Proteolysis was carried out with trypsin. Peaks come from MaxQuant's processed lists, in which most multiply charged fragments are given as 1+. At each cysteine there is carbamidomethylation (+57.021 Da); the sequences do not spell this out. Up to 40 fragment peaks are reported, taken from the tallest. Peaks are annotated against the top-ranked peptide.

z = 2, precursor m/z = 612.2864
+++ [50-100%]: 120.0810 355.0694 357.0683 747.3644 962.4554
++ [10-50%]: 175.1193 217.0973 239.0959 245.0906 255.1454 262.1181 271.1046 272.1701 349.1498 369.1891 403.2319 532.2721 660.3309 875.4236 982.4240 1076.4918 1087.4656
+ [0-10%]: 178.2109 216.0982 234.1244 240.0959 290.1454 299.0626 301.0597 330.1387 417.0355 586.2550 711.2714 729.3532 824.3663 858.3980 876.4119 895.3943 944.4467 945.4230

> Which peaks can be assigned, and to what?
y1	175.1193
y2	290.1454
y3	403.2319
y4	532.2721
y5	660.3309
y6	747.3644
y7	875.4236
y8	962.4554
y9	1076.4918
b2	262.1181
b3	349.1498
y6-H2O	729.3532
y7-NH3	858.3980
y8-H2O	944.4467
y8-NH3	945.4230
b2-NH3	245.0906
a2	234.1244
int. SQ	216.0982
int. NSQ	330.1387
imm(F)	120.0810

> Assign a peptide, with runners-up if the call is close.
FNSQSQELDR
Probability: 99%

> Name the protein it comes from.
Protein lap4 isoform X1 (LOC118269574, A0A9R0ED79, Spodoptera frugiperda), residues 444 to 453 (shared; other genes: 2).

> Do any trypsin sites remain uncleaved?
It has none.

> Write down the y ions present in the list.
y1, y2, y3, y4, y5, y6, y7, y8 and y9.

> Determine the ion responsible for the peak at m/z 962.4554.
Assignment for m/z 962.4554: y8, i.e. the last 8 residues (SQSQELDR), charge 1+.